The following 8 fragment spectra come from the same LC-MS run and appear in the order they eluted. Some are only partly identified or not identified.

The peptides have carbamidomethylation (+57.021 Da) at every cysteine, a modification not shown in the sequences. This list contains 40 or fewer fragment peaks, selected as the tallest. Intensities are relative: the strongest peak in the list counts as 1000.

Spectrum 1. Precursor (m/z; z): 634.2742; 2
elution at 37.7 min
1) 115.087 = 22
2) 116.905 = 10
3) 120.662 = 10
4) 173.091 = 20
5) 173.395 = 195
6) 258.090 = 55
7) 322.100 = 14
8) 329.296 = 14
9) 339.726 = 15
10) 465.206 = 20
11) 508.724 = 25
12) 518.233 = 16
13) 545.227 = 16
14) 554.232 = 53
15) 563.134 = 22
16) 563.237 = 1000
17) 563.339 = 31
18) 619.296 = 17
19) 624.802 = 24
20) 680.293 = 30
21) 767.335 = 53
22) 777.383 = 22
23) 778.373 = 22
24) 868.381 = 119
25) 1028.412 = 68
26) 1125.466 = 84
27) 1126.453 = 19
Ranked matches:
  AAPCTSSQASCK (0.99)
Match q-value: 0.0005; Specificity: one end was not made by the enzyme; Order taken from the database: S6-K12
Peaks accounted for: 115.087 -> a2+ | 258.090 -> PC internal | 554.232 -> y10-H2O++ | 563.237 -> y10++ | 767.335 -> y7+ | 868.381 -> y8+ | 1028.412 -> y9+ | 1125.466 -> y10+

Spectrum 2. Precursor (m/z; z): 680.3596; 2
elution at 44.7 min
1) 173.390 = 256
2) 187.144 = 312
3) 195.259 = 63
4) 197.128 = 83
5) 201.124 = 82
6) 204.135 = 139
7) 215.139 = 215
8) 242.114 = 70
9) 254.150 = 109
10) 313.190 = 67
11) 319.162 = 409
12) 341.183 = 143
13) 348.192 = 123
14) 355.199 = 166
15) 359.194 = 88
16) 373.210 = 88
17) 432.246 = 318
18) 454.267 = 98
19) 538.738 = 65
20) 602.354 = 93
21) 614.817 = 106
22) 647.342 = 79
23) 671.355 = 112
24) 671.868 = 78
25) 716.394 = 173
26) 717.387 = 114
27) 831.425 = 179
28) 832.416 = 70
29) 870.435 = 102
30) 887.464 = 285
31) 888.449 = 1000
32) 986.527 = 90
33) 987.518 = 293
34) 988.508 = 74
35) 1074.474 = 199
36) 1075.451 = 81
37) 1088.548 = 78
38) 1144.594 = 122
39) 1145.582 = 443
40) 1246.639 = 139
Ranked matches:
  ITGTVGN[Deamidated]NAVLN[Deamidated]GK (0.70)
  ITGTVGNN[Deamidated]AVLN[Deamidated]GK (0.25)
Peaks accounted for (top candidate): 187.144 -> a2+ | 197.128 -> b2-H2O+ | 201.124 -> TV internal | 204.135 -> y2+ | 215.139 -> b2+ | 254.150 -> b3-H2O+ | 319.162 -> y3+ | 355.199 -> b4-H2O+ | 359.194 -> TGTV internal | 373.210 -> b4+ | 432.246 -> y4+ | 454.267 -> b5-H2O+ | 602.354 -> y6+ | 614.817 -> y13-H2O++ | 671.355 -> precursor-H2O++ | 716.394 -> y7+ | 831.425 -> y8+ | 888.449 -> y9+ | 987.518 -> y10+ | 1088.548 -> y11+ | 1145.582 -> y12+ | 1246.639 -> y13+

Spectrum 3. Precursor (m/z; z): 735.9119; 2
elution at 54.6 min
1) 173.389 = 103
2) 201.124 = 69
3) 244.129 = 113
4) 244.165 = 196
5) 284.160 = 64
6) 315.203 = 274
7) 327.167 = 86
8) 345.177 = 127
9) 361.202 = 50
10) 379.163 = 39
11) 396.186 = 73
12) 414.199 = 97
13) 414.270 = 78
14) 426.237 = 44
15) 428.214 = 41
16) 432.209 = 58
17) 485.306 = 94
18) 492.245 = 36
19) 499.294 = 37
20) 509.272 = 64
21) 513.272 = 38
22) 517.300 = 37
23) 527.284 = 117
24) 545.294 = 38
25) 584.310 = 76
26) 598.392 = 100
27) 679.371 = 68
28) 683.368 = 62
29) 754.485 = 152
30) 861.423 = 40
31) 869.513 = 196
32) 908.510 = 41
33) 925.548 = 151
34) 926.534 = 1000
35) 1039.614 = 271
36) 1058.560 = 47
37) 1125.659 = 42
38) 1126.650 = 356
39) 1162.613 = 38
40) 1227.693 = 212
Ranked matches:
  SGVTSLGN[Deamidated]GVLAVAPK (0.99)
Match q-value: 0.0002; Order taken from the database: S1-V3, G9-V10, P15-K16
Peaks accounted for: 201.124 -> VT internal | 244.129 -> b3+ | 244.165 -> y2+ | 315.203 -> y3+ | 327.167 -> b4-H2O+ | 345.177 -> b4+ | 414.199 -> b5-H2O+ | 414.270 -> y4+ | 432.209 -> b5+ | 485.306 -> y5+ | 517.300 -> a6+ | 527.284 -> b6-H2O+ | 545.294 -> b6+ | 584.310 -> b7-H2O+ | 598.392 -> y6+ | 754.485 -> y8+ | 869.513 -> y9+ | 926.534 -> y10+ | 1039.614 -> y11+ | 1126.650 -> y12+ | 1227.693 -> y13+

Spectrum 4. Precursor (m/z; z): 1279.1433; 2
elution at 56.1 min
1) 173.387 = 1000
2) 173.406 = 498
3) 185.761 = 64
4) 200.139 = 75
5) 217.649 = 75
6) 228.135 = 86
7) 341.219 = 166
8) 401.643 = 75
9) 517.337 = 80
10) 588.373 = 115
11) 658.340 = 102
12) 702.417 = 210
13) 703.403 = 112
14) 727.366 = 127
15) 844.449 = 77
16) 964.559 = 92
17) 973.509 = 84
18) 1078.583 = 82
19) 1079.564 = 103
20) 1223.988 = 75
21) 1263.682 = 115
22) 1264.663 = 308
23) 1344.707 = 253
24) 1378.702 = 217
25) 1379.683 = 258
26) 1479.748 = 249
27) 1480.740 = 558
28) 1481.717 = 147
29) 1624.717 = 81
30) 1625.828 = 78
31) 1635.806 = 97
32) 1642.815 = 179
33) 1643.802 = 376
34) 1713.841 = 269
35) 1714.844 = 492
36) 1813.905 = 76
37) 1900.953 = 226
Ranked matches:
  NLLTSESVAYTN[Deamidated]GQNYVNATGLVK (0.35)
  NLLTSESVAYTNGQ[Deamidated]NYVNATGLVK (0.30)
  NLLTSESVAYTNGQN[Deamidated]YVNATGLVK (0.30)
Peaks accounted for (top candidate): 200.139 -> a2+ | 228.135 -> b2+ | 341.219 -> b3+ | 517.337 -> y5+ | 588.373 -> y6+ | 658.340 -> b6+ | 702.417 -> y7+ | 727.366 -> b7-H2O+ | 844.449 -> b8+ | 964.559 -> y9+ | 1078.583 -> y10+ | 1263.682 -> y12+ | 1378.702 -> y13+ | 1479.748 -> y14+ | 1642.815 -> y15+ | 1713.841 -> y16+ | 1714.844 -> y16+ isotope

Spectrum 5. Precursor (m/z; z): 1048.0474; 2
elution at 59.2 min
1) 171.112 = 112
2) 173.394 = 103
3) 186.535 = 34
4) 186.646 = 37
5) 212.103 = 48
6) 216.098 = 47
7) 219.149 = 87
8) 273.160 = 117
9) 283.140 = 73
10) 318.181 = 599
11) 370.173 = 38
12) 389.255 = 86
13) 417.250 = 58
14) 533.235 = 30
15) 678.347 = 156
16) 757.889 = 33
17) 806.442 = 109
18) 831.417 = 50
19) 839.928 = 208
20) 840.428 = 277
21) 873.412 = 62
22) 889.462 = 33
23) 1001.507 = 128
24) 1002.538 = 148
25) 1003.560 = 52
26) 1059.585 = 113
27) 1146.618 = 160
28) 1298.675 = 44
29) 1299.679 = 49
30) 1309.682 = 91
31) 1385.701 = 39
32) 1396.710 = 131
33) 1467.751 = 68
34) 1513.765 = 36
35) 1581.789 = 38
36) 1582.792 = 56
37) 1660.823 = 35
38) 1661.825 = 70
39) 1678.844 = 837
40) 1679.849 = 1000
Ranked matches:
  AVFVPNASYSGPVKPSLSQF (0.99)
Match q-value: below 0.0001; Specificity: one end was not made by the enzyme; Order taken from the database: A1-V2, G11-V13, P15-F20
Peaks accounted for: 171.112 -> b2+ | 212.103 -> PN internal | 216.098 -> SQ internal | 283.140 -> PNA internal | 318.181 -> b3+ | 370.173 -> PNAS internal | 389.255 -> a4+ | 417.250 -> b4+ | 533.235 -> PNASY internal | 678.347 -> y6+ | 806.442 -> y7+ | 831.417 -> y16-NH3++ | 839.928 -> y16++ | 840.428 -> y16++ isotope | 889.462 -> y17++ | 1059.585 -> y10+ | 1146.618 -> y11+ | 1309.682 -> y12+ | 1396.710 -> y13+ | 1467.751 -> y14+ | 1581.789 -> y15+ | 1582.792 -> y15+ isotope | 1660.823 -> y16-H2O+ | 1661.825 -> y16-NH3+ | 1678.844 -> y16+ | 1679.849 -> y16+ isotope

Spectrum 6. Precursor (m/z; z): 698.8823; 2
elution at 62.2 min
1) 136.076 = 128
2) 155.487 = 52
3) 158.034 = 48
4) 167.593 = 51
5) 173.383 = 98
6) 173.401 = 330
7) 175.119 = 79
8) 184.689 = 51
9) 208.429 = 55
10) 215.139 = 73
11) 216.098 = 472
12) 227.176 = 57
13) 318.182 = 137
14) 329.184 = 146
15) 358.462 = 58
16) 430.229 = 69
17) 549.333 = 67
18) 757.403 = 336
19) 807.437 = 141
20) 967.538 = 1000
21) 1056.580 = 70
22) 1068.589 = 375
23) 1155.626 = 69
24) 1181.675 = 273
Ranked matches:
  SQITPLPIAWDR (0.90)
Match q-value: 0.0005; Specificity: one end was not made by the enzyme; Order taken from the database: S1-Q2, P5-L6, P7-D11
Peaks accounted for: 175.119 -> y1+ | 215.139 -> IT internal | 216.098 -> b2+ | 329.184 -> b3+ | 430.229 -> b4+ | 757.403 -> y6+ | 967.538 -> y8+ | 1068.589 -> y9+ | 1181.675 -> y10+

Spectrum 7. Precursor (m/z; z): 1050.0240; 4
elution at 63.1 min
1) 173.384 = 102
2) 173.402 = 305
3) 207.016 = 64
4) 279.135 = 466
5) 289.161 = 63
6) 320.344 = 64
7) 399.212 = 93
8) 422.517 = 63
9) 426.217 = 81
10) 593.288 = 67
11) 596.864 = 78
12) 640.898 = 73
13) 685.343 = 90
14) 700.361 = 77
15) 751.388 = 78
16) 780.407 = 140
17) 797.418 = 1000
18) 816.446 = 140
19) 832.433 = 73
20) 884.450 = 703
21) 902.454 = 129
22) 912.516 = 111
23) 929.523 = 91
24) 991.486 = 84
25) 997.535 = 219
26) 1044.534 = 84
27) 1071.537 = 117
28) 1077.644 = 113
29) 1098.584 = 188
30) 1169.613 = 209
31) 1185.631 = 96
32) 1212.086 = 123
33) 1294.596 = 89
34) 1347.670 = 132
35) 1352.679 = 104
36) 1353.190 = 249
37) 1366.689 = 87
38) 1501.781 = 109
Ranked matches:
  QLSTATTILQQDEAYCTLAVNSDLYNLATLSPPNDLNK picked at isotope +1 (0.90)
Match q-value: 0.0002; Order taken from the database: Q1-I8, D12-A19, V20-L24, Y25-L27, P33-K38
Peaks accounted for: 399.212 -> y7++ | 685.343 -> b7-H2O+ | 700.361 -> y6+ | 780.407 -> y14++ | 797.418 -> y7+ | 816.446 -> b8+ | 884.450 -> y8+ | 912.516 -> b9-NH3+ | 929.523 -> b9+ | 997.535 -> y9+ | 1044.534 -> y19++ | 1071.537 -> y20-NH3++ | 1098.584 -> y10+ | 1169.613 -> y11+ | 1185.631 -> b11+

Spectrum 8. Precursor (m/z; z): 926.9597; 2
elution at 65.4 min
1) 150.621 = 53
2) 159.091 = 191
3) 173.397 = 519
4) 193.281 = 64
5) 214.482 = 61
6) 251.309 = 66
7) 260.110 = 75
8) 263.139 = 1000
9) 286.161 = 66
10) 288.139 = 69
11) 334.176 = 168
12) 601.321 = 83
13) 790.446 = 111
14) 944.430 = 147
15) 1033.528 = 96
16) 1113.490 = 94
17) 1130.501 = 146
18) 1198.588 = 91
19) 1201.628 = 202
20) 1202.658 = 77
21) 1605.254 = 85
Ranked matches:
  QITSDAVNDWLYIAPF (0.90)
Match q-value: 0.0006; Specificity: one end was not made by the enzyme; Order taken from the database: Q1-D9, L11-I13, P15-F16
Peaks accounted for: 159.091 -> imm. W | 263.139 -> y2+ | 334.176 -> y3+ | 944.430 -> b9+ | 1113.490 -> b10-NH3+ | 1130.501 -> b10+

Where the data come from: Sample organism: Ferrimicrobium acidiphilum DSM 19497. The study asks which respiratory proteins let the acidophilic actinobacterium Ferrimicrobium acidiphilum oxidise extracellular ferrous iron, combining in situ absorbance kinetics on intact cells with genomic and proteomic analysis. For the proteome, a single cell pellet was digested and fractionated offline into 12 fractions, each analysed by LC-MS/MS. Protein digestion was performed with trypsin. Setup: Orbitrap Fusion, HCD.